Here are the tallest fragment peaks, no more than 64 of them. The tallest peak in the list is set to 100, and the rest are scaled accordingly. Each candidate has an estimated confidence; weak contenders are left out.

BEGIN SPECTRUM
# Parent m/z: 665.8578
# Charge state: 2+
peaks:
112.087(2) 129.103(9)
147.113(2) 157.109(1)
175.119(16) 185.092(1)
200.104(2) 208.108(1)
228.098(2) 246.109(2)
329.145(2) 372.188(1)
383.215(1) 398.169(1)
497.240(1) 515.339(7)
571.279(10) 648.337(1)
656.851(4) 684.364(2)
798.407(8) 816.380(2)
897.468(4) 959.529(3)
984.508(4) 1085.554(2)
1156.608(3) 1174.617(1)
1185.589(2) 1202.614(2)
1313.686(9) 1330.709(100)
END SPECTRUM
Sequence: KNESLEDALRR, probability 0.90
PTMs: none; Chemical formula: C54H95N19O20; Mass error: +0.7 ppm; Explained intensity: 68%; Bonds covered: 4 of 10; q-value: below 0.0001; Precursor neutral mass: 1329.701 Da; Order not fixed by the main ion series: N2-E3, S4-D7, A8-R10
Ions assigned:
112.087,imm R-NH3
157.109,y1-H2O
175.119,y1
372.188,b3
515.339,y4
656.851,precursor-H2O^2
816.380,b7
959.529,y8
1156.608,b10
1185.589,y10-NH3
1202.614,y10
1330.709,precursor

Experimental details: Species of origin: Bacillus subtilis subsp. subtilis str. 168. Sample details: strain: 168. The protein sample was treated with trypsin for digestion. The spectra were recorded on Q Exactive.